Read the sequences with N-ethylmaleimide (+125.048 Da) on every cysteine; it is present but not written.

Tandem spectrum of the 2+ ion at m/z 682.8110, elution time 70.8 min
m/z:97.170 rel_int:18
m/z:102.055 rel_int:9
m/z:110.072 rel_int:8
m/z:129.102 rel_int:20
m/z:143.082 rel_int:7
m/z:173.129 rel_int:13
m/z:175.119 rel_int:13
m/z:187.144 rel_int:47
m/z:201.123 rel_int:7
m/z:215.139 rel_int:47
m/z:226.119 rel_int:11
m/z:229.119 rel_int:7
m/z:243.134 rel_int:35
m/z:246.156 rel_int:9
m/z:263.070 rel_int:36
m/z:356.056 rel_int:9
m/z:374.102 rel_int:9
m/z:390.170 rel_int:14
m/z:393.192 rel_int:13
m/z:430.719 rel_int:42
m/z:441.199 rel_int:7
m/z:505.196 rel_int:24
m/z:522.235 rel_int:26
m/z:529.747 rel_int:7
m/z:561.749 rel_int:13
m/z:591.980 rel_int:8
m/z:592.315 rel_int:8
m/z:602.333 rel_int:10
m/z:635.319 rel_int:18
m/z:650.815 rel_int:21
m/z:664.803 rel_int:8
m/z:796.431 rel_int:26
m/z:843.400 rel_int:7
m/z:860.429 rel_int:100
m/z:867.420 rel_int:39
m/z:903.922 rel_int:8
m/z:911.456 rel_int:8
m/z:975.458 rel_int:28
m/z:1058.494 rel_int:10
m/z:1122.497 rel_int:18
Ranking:
- LEM[Oxidation]DPQLEM[Oxidation]AR 0.99
Chemical formula: C55H93N15O21S2
Error: -2.7 ppm
Bond coverage: 8 of 10
Neutral mass: 1363.607 Da
Order taken from the database: L1-E2, P5-Q6
Marked peaks: 102.055 -> immonium E | 175.119 -> y1 | 215.139 -> a2 | 226.119 -> internal-PQ | 243.134 -> b2 | 246.156 -> y2 | 263.070 -> internal-M[Oxidation]D | 390.170 -> b3 | 393.192 -> y3 | 430.719 -> y7(2+) | 441.199 -> b4-CH4SO | 505.196 -> b4 | 522.235 -> y4 | 529.747 -> y9-CH4SO(2+) | 561.749 -> y9(2+) | 635.319 -> y5 | 650.815 -> prec-CH4SO(2+) | 796.431 -> y7-CH4SO | 843.400 -> b7 | 860.429 -> y7 | 911.456 -> y8-CH4SO | 975.458 -> y8 | 1058.494 -> y9-CH4SO | 1122.497 -> y9

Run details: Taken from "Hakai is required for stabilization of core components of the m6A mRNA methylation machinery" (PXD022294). Derived from Drosophila melanogaster. Sample conditions: strain: S2R+; material: cells; genotype: control knockdown (lacZ dsRNA). The sample was digested using trypsin. For these measurements the instrument was Q Exactive Plus and fragmentation was done by HCD.